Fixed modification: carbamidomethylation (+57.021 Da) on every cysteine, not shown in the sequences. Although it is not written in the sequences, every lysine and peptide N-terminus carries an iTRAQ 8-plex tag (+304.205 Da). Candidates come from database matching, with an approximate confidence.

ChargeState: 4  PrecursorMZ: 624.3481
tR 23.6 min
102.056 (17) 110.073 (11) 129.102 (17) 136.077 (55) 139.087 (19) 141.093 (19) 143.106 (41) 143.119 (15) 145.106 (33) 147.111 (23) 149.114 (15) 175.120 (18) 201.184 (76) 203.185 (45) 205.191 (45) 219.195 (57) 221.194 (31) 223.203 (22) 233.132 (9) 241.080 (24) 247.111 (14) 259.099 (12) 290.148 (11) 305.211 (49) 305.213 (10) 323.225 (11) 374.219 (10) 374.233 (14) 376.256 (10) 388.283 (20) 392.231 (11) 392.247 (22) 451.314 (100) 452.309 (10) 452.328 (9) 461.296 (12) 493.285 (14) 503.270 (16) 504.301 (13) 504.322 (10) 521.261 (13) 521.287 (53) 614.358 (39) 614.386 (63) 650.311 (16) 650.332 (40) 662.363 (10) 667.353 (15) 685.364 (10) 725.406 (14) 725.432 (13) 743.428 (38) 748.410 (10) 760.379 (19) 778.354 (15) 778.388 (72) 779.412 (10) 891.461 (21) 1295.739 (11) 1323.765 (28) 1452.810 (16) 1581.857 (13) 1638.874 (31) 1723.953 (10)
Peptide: SEEQLKEEGIEYK (confidence 0.99)
Modified residues: only the fixed ones; Theoretical neutral mass: 2493.3731 Da; Mass error: -3.9 ppm; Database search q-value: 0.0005; Source protein: Dihydrolipoyl dehydrogenase (DLD, A0ABI7X6D9); Residues: 405-417; Protein's organism: Felis catus; Order not fixed by the main ion series: none
Assignments:
102.056 (17)(E immonium) 110.073 (11)(none) 129.102 (17)(none) 136.077 (55)(Y immonium) 139.087 (19)(none) 141.093 (19)(none) 143.106 (41)(none) 143.119 (15)(none) 145.106 (33)(none) 147.111 (23)(none) 149.114 (15)(none) 175.120 (18)(none) 201.184 (76)(none) 203.185 (45)(none) 205.191 (45)(none) 219.195 (57)(none) 221.194 (31)(none) 223.203 (22)(none) 233.132 (9)(none) 241.080 (24)(none) 247.111 (14)(none) 259.099 (12)(none) 290.148 (11)(none) 305.211 (49)(none) 305.213 (10)(tag ion) 323.225 (11)(none) 374.219 (10)(none) 374.233 (14)(none) 376.256 (10)(none) 388.283 (20)(none) 392.231 (11)(none) 392.247 (22)(b1) 451.314 (100)(y1) 452.309 (10)(none) 452.328 (9)(none) 461.296 (12)(none) 493.285 (14)(a2) 503.270 (16)(b2-18) 504.301 (13)(none) 504.322 (10)(none) 521.261 (13)(none) 521.287 (53)(b2) 614.358 (39)(none) 614.386 (63)(y2) 650.311 (16)(none) 650.332 (40)(b3) 662.363 (10)(none) 667.353 (15)(none) 685.364 (10)(none) 725.406 (14)(y3-18) 725.432 (13)(none) 743.428 (38)(y3) 748.410 (10)(internal KEEG) 760.379 (19)(b4-18) 778.354 (15)(none) 778.388 (72)(b4) 779.412 (10)(none) 891.461 (21)(b5) 1295.739 (11)(none) 1323.765 (28)(b6) 1452.810 (16)(b7) 1581.857 (13)(b8) 1638.874 (31)(b9) 1723.953 (10)(none)

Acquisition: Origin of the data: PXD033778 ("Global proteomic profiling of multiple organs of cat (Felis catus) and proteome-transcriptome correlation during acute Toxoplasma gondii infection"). The sample comes from Felis catus. The sample: time: 7 days post-infection. Enzyme used for proteolysis: trypsin. These spectra were measured on TripleTOF 5600.